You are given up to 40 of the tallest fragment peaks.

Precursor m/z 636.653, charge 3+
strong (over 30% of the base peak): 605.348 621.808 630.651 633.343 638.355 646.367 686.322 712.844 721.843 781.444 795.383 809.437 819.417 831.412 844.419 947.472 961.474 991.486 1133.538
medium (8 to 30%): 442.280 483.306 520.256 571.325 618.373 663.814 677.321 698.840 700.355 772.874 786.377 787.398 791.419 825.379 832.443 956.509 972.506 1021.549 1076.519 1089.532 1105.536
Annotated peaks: 520.26 b4, 630.65 parent-H2O+++, 633.34 b5, 638.36 y6, 677.32 b11-H2O++, 686.32 b11++, 712.84 b12-H2O++, 721.84 b12++, 786.38 b13-H2O++, 791.42 a6, 795.38 b13++, 819.42 b6, 832.44 y8, 947.47 b7, 961.47 y9, 1076.52 b8, 1089.53 y10, 1133.54 b9
Proposed peptide: SREFLWQEGHTAFATK
Probability correct: 0.99
Alternative assignments: none found
Calculated mass: 1906.9326 Da; Bond coverage: 10 of 15; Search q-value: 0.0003

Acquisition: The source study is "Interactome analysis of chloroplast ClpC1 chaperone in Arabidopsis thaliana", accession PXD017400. The specimen is from Arabidopsis thaliana. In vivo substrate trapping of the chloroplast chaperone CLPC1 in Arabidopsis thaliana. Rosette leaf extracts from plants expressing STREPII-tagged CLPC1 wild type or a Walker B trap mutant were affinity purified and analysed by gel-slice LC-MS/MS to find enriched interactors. Recorded for this sample: material: rosette leaf, StrepTactin affinity eluate. Proteolysis was carried out with trypsin. These spectra were measured on Q Exactive.